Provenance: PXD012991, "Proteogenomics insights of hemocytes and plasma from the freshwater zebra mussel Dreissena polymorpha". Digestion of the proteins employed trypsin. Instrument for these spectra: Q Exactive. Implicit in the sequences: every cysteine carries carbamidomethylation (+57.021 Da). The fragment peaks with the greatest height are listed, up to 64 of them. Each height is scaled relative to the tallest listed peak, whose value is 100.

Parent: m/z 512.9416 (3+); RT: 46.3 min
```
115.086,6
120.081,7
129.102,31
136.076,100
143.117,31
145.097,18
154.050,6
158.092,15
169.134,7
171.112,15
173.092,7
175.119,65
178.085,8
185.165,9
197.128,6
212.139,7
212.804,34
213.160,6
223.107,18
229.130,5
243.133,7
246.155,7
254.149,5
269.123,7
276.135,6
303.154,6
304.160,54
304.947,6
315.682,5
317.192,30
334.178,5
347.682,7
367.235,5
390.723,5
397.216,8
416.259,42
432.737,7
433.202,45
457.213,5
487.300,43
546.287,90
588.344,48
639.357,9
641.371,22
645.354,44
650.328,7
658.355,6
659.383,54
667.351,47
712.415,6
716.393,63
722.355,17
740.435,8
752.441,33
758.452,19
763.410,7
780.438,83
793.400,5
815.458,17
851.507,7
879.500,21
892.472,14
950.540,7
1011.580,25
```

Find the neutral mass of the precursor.
Result 1535.803 Da; calc: (m/z − 1.00728) × 3.

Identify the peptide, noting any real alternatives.
YSM(+15.99)KPVVAVLEER
Estimated confidence: 99%

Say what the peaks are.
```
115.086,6 ?
120.081,7 ?
129.102,31 ?
136.076,100 immonium Y
143.117,31 internal VA-CO
145.097,18 ?
154.050,6 ?
158.092,15 y1-NH3
169.134,7 internal PV-CO
171.112,15 internal VA
173.092,7 ?
175.119,65 y1
178.085,8 ?
185.165,9 internal VL-CO
197.128,6 internal PV
212.139,7 ?
212.804,34 ?
213.160,6 internal VL
223.107,18 a2
229.130,5 ?
243.133,7 internal LE
246.155,7 ?
254.149,5 ?
269.123,7 ?
276.135,6 internal M(+15.99)K
303.154,6 ?
304.160,54 y2
304.947,6 ?
315.682,5 ?
317.192,30 ?
334.178,5 ?
347.682,7 ?
367.235,5 internal PVVA
390.723,5 ?
397.216,8 ?
416.259,42 ?
432.737,7 ?
433.202,45 y3
457.213,5 ?
487.300,43 ?
546.287,90 y4
588.344,48 ?
639.357,9 ?
641.371,22 ?
645.354,44 y5
650.328,7 ?
658.355,6 b6-CH4SO
659.383,54 ?
667.351,47 ?
712.415,6 ?
716.393,63 y6
722.355,17 b6
740.435,8 ?
752.441,33 ?
758.452,19 ?
763.410,7 ?
780.438,83 ?
793.400,5 ?
815.458,17 y7
851.507,7 ?
879.500,21 ?
892.472,14 ?
950.540,7 ?
1011.580,25 y9
```
Further peaks fit a co-eluting peptide: NGERPILVATAVAAR [z=3] - 246.155 y2 | 317.192 y3 | 416.259 y4 | 457.213 b4 | 487.300 y5 | 588.344 y6 | 659.383 y7 | 667.351 b6 | 758.452 y8 | 780.438 b7 | 879.500 b8 | 950.540 b9